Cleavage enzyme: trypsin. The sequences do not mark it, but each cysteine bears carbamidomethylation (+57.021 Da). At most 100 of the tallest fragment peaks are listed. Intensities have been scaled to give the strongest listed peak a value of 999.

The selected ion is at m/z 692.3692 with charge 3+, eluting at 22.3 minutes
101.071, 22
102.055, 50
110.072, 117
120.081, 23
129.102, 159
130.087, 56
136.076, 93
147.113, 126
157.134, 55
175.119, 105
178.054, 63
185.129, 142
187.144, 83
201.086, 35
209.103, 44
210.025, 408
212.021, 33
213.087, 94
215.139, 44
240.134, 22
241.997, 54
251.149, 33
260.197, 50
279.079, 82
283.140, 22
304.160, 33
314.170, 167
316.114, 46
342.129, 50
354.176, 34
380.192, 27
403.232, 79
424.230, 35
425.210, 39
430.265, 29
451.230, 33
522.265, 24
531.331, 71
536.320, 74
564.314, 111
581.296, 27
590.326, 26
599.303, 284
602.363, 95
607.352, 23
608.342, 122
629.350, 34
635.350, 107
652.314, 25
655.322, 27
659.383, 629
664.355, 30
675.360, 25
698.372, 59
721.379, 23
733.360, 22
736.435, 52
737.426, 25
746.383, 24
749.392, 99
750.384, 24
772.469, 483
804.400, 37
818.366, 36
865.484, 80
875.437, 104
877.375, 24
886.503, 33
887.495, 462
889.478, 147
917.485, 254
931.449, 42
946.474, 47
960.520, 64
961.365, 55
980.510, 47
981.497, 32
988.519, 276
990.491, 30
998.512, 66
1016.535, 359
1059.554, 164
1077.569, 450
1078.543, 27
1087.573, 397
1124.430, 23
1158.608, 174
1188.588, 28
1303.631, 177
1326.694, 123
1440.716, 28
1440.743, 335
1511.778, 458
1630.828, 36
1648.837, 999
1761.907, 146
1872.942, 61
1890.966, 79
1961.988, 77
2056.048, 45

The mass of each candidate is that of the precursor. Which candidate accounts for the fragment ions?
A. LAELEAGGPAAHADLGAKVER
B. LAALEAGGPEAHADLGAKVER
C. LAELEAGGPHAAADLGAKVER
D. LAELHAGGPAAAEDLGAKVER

Result: D, LAELHAGGPAAAEDLGAKVER. Matches among the b and y ions: 19 for A, 16 for B, 18 for C and 30 for D.

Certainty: 99%
Ions assigned: E immonium 102.055, H immonium 110.072, a2 157.134, y1 175.119, b2 185.129, internal AE 201.086, internal HA 209.103, internal PAA 240.134, internal LH 251.149, internal AGGP 283.140, y2 304.160, b3 314.170, internal AED 316.114, internal ELH 380.192, y3 403.232, internal AELH 451.230, y4 531.331, a5 536.320, b5 564.314, y5 602.363, a6 607.352, b6 635.350, b14 2+ 652.314, y6 659.383, b8 749.392, y7 772.469, y8 887.495, b10 917.485, a11 960.520, y20 2+ 981.497, b11 988.519, y9-H2O 998.512, y9 1016.535, b12 1059.554, y10 1087.573, y11 1158.608, b13 1188.588, b14 1303.631, y13 1326.694, y15 1440.743, y16 1511.778, y17-H2O 1630.828, y17 1648.837, y18 1761.907, y19-H2O 1872.942, y19 1890.966, y20 1961.988